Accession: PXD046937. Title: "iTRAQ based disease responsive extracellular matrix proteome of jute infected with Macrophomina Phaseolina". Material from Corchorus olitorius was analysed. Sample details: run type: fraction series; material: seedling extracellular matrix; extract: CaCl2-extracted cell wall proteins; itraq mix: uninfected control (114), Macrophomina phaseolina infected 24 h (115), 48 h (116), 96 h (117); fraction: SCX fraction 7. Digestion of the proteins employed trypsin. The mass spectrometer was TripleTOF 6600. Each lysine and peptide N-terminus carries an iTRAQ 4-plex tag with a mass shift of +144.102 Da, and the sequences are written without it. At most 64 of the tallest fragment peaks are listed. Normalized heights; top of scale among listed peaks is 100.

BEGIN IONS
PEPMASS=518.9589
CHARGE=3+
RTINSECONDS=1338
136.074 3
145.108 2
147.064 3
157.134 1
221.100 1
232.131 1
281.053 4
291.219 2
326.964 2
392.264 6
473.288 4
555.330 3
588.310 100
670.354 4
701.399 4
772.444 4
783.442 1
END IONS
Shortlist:
  SLGADLAIDYTK [almost certain]
Elemental formula: C64[13C]6H115N15[15N]2O22
Share of listed intensity explained: 92%
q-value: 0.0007
Order not fixed by the main ion series: S1-A4
Peak assignments: [(291.219, "y1"), (392.264, "y2"), (555.330, "y3"), (670.354, "y4"), (783.442, "y5"), (473.288, "b4"), (588.310, "b5"), (701.399, "b6"), (772.444, "b7"), (136.074, "imm(Y)"), (145.108, "cleaved tag")]